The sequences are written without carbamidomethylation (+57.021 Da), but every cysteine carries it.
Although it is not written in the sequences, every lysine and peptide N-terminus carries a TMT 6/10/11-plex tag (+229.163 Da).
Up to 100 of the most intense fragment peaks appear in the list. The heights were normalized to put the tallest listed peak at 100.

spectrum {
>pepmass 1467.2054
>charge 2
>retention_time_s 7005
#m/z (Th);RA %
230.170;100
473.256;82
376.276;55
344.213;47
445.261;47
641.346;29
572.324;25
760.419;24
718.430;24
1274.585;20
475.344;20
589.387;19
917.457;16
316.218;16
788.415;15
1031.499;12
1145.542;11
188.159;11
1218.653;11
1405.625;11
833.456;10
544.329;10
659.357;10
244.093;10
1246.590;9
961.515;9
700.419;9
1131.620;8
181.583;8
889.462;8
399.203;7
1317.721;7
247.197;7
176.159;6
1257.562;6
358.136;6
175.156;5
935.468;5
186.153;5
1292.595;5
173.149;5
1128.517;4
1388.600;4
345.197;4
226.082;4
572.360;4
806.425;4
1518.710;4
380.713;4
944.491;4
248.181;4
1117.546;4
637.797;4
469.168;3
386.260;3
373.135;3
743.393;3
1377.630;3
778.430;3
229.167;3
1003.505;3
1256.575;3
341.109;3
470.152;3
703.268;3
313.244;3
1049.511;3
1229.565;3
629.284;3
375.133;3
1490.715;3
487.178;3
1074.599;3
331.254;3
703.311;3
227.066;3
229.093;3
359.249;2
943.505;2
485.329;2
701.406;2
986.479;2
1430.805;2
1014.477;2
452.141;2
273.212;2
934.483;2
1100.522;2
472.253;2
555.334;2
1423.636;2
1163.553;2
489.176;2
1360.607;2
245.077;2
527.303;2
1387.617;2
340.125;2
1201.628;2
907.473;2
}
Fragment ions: y1 +K 376.276; y2 +V 475.344; y3 +N 589.387; y4 +E 718.430; y5 +D 833.456; y6 +Q 961.515; y7 +I 1074.599; y8 +G 1131.620; y9 +S 1218.653; y10 +V 1317.721; y11 +I 1430.805; b1 +N 344.213; b2 +E 473.256; b3 +V 572.324; y1-NH3 359.249; y3-NH3 572.360; y4-H2O 700.419; y4-NH3 701.406; y6-H2O 943.505; y6-NH3 944.491; y9-NH3 1201.628; b4-H3PO4 641.346; b5-H3PO4 788.415; b6-H3PO4 917.457; b7-H3PO4 1031.499; b8-H3PO4 1145.542; b9-H3PO4 1274.585; b10-H3PO4 1405.625; b11-H3PO4 1518.710; a1 316.218; a2 445.261; a3 544.329; int EN-H2O 226.082; int DE-H2O 227.066; int NN 229.093; int EN 244.093; int DE 245.077; int ENN-H2O 340.125; int ENN 358.136; int QDE 373.135; int NEM 375.133; int ENNE 487.178; int NNEM 489.176; cleaved tag 230.170
Peptide: NEVS(+79.97)FENNEMIVSGIQDENVK
Estimated confidence: firm, 99%
Alternative assignments: none found
PTMs: phosphorylation on S4
Elemental formula: C116[13C]8H200N29[15N]2O46PS
Protein: Uncharacterized protein (PF3D7_1451200, Q8IKW4)
Residues: 295-315
Organism: Plasmodium falciparum
Stretches of unproven order: S4-M10

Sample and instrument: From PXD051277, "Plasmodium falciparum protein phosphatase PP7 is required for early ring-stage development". The biological source of the sample is Plasmodium falciparum 3D7. The study examines the role of the calcium-dependent phosphatase PP7 in asexual blood-stage Plasmodium falciparum using a rapamycin-inducible DiCre gene disruption line. Schizonts from vehicle (DMSO) and rapamycin-treated PP7-HA:loxP parasites (five replicates each) were pooled into one TMT10plex set for phosphoproteomics, so each run mixes both conditions. Sample conditions: strain: 3D7 DiCre PP7-HA:loxP; material: schizonts (saponin-lysed parasite pellet); medium: RPMI 1640 with Albumax II in human erythrocytes; extract: SMOAC phosphopeptide enrichment, basic reversed-phase fractionation; tmt channels: vehicle (DMSO) vs rapamycin-induced PP7 disruption, 5 each; fraction: fraction 4. The protease here was trypsin. Tandem mass spectra were obtained on Orbitrap Eclipse by means of HCD fragmentation.